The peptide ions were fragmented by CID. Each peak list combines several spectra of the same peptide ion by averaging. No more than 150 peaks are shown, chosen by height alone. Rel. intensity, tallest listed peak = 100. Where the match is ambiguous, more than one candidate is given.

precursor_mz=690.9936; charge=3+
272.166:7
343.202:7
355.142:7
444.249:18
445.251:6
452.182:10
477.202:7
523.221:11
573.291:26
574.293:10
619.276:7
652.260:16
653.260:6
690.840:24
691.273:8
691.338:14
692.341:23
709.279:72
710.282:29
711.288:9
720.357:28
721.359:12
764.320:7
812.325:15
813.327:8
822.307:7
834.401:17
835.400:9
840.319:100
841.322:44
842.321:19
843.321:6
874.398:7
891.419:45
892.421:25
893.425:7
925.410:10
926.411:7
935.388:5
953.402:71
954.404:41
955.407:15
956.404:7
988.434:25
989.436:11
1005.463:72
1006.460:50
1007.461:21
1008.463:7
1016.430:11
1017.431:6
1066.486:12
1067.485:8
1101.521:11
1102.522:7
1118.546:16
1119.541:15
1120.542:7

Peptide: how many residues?
19 amino acid residues.

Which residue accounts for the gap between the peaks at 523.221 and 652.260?
It works out to 129.039, which fits glutamate (E) (residue mass 129.043).

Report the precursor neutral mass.
2069.959 Da, where the mass equals 3 times (m/z − 1.00728).

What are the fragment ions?
| m/z | ion |
|---|---|
| 272.166 | y2 |
| 343.202 | y3 |
| 355.142 | b7++ |
| 444.249 | y4 |
| 445.251 | y4 13C |
| 452.182 | b4 |
| 477.202 | b9++ |
| 523.221 | b5 |
| 573.291 | y5 |
| 574.293 | y5 13C |
| 619.276 | b12++ |
| 652.260 | b6 |
| 653.260 | b6 13C |
| 709.279 | b7 |
| 710.282 | b7 13C |
| 711.288 | b7 13C2 |
| 720.357 | y6 |
| 721.359 | y6 13C |
| 812.325 | a8 |
| 813.327 | a8 13C |
| 822.307 | b8-H2O |
| 834.401 | y7 |
| 835.400 | y7 13C |
| 840.319 | b8 |
| 841.322 | b8 13C |
| 842.321 | b8 13C2 |
| 843.321 | b8 13C3 |
| 874.398 | y8-NH3 |
| 891.419 | y8 |
| 892.421 | y8 13C |
| 893.425 | y8 13C2 |
| 925.410 | a9 |
| 926.411 | a9 13C |
| 935.388 | b9-H2O |
| 953.402 | b9 |
| 954.404 | b9 13C |
| 955.407 | b9 13C2 |
| 956.404 | b9 13C3 |
| 988.434 | y9-NH3 |
| 989.436 | y9-NH3 13C |
| 1005.463 | y9 |
| 1006.460 | y9 13C |
| 1007.461 | y9 13C2 |
| 1008.463 | y9 13C3 |
| 1066.486 | b10 |
| 1067.485 | b10 13C |
| 1101.521 | y10-NH3 |
| 1102.522 | y10-NH3 13C |
| 1118.546 | y10 |
| 1119.541 | y10 13C |
| 1120.542 | y10 13C2 |

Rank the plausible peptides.
#1 HAQDAEGMLINGNFETAPR [very high]